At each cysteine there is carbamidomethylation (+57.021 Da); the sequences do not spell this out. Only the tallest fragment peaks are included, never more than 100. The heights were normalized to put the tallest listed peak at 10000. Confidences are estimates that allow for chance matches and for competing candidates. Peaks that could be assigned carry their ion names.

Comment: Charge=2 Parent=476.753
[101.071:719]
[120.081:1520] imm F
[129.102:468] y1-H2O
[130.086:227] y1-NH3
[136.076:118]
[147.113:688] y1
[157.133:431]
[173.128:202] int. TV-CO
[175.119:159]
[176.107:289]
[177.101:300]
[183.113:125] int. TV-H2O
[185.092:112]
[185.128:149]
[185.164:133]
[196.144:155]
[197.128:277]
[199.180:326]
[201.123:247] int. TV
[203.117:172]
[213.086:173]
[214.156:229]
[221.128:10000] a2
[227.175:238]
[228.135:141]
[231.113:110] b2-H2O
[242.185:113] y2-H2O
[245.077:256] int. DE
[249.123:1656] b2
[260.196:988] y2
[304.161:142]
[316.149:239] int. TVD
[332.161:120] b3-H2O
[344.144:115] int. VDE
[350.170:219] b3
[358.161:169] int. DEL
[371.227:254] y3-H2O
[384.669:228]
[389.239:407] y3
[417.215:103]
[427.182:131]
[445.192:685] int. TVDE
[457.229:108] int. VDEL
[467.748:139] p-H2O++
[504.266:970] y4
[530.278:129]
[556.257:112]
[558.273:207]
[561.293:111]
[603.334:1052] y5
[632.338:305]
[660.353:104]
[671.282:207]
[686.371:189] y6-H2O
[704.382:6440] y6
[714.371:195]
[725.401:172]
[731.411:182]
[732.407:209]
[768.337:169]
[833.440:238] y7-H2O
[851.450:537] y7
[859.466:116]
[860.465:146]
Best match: TFTVDELK, probability 99%
Formula: C43H69N9O15
Bonds covered: 7 of 7

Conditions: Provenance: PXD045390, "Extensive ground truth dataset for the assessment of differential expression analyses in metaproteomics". enzyme=trypsin. Instrument: Orbitrap Exploris 480, HCD.